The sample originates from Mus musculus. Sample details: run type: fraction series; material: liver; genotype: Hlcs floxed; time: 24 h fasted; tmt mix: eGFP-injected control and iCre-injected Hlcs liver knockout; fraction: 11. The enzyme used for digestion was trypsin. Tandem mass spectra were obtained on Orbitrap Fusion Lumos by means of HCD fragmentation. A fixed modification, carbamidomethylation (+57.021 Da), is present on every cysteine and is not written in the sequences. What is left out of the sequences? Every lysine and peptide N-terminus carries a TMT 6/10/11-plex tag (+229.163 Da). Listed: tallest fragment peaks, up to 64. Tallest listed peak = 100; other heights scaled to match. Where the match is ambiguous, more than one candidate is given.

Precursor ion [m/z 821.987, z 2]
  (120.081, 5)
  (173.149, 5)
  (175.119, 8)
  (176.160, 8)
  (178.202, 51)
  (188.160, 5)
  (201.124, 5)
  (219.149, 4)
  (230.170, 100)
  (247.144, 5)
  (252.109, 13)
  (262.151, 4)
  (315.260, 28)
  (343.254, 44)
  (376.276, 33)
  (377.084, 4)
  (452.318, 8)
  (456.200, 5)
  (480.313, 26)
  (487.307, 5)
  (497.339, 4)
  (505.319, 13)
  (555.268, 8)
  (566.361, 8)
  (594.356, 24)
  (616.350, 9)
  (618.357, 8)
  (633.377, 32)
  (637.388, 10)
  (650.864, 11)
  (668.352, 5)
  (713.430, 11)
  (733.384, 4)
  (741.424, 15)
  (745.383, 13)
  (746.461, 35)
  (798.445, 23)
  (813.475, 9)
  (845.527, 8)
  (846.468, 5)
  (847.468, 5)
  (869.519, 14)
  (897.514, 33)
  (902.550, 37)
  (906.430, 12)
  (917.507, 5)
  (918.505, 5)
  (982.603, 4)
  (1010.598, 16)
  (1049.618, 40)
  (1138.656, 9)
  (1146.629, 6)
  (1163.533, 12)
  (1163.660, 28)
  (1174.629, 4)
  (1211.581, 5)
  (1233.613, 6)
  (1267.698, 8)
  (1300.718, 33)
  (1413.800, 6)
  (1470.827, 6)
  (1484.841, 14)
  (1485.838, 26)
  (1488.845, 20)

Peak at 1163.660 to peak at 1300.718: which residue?
A difference of 137.058 is observed; it matches histidine (H), residue mass 137.059.

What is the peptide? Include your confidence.
- IHNFGVIQEK, probability 99%

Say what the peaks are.
ion	m/z
y1	376.276
y2	505.319
y3	633.377
y4	746.461
y5	845.527
y6	902.550
y7	1049.618
y8	1163.660
y9	1300.718
y9^2	650.864
b1	343.254
b2	480.313
b3	594.356
b4	741.424
b5	798.445
b6	897.514
b7	1010.598
b8	1138.656
b9	1267.698
y2-H2O	487.307
y3-NH3	616.350
y8-NH3	1146.629
a1	315.260
a2	452.318
a3	566.361
a4	713.430
a6	869.519
a7	982.603
prec-NH3^2	813.475
int HN	252.109
int HNFG	456.200
immonium F	120.081
cleaved tag	230.170

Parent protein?
Very long-chain specific acyl-CoA dehydrogenase, mitochondrial (Acadvl, P50544), residues 374 to 383.

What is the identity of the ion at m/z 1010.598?
The signal at m/z 1010.598 is annotated b7: the first 7 residues (IHNFGVI), charge 1+.